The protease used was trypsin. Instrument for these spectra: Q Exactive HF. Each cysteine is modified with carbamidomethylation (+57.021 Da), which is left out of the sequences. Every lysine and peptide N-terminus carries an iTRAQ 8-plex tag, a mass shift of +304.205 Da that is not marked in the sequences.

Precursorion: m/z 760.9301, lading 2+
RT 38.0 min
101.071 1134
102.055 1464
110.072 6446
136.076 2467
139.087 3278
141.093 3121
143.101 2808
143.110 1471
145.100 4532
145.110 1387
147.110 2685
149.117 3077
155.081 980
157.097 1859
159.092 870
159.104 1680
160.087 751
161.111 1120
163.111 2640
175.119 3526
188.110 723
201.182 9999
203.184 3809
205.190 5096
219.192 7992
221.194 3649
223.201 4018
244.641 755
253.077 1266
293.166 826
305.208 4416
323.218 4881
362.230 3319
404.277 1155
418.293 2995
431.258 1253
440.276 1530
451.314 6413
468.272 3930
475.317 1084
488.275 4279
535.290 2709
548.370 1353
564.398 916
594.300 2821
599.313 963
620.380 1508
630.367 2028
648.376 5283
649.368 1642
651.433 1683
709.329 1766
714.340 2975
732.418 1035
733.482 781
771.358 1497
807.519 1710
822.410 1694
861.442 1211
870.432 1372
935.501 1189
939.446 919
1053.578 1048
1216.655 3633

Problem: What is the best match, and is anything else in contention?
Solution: YMDGVSLK
How sure: very high

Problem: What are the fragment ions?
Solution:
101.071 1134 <unassigned>
102.055 1464 <unassigned>
110.072 6446 <unassigned>
136.076 2467 <imm Y>
139.087 3278 <unassigned>
141.093 3121 <unassigned>
143.101 2808 <unassigned>
143.110 1471 <unassigned>
145.100 4532 <unassigned>
145.110 1387 <unassigned>
147.110 2685 <unassigned>
149.117 3077 <unassigned>
155.081 980 <unassigned>
157.097 1859 <unassigned>
159.092 870 <unassigned>
159.104 1680 <unassigned>
160.087 751 <unassigned>
161.111 1120 <unassigned>
163.111 2640 <unassigned>
175.119 3526 <unassigned>
188.110 723 <unassigned>
201.182 9999 <unassigned>
203.184 3809 <unassigned>
205.190 5096 <unassigned>
219.192 7992 <unassigned>
221.194 3649 <unassigned>
223.201 4018 <unassigned>
244.641 755 <unassigned>
253.077 1266 <unassigned>
293.166 826 <unassigned>
305.208 4416 <whole tag>
323.218 4881 <unassigned>
362.230 3319 <unassigned>
404.277 1155 <unassigned>
418.293 2995 <unassigned>
431.258 1253 <unassigned>
440.276 1530 <a1>
451.314 6413 <y1>
468.272 3930 <b1>
475.317 1084 <unassigned>
488.275 4279 <unassigned>
535.290 2709 <unassigned>
548.370 1353 <unassigned>
564.398 916 <y2>
594.300 2821 <unassigned>
599.313 963 <b2>
620.380 1508 <unassigned>
630.367 2028 <unassigned>
648.376 5283 <unassigned>
649.368 1642 <unassigned>
651.433 1683 <y3>
709.329 1766 <unassigned>
714.340 2975 <b3>
732.418 1035 <unassigned>
733.482 781 <y4-NH3>
771.358 1497 <b4>
807.519 1710 <y5>
822.410 1694 <unassigned>
861.442 1211 <unassigned>
870.432 1372 <b5>
935.501 1189 <unassigned>
939.446 919 <b6-H2O>
1053.578 1048 <y7>
1216.655 3633 <unassigned>

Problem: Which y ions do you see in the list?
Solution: y1, y2, y3, y5 and y7.

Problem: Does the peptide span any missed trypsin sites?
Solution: No.

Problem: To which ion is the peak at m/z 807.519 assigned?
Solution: The ion observed at m/z 807.519 is y5. It represents the last 5 residues (GVSLK), charge 1+.